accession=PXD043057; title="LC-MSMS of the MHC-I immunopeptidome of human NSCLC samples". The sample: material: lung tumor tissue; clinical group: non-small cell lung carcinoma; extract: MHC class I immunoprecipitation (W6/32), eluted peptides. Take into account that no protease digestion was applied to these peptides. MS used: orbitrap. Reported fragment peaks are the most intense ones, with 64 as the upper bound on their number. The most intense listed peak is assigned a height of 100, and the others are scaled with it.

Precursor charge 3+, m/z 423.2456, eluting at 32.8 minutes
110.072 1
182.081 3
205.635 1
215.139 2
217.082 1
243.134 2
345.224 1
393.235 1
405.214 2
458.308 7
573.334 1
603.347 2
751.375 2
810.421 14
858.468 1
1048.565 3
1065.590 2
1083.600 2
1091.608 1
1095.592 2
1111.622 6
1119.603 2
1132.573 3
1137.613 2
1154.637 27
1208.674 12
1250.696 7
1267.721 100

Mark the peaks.
1267.721 parent
810.421 b7
458.308 y4
1111.622 y10
1048.565 b9-NH3
1065.590 b9
1119.603 b10-NH3
858.468 y8
573.334 y5
393.235 b3-NH3
205.635 b3(2+)

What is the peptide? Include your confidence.
RPRPSTDVRAL, probability 99%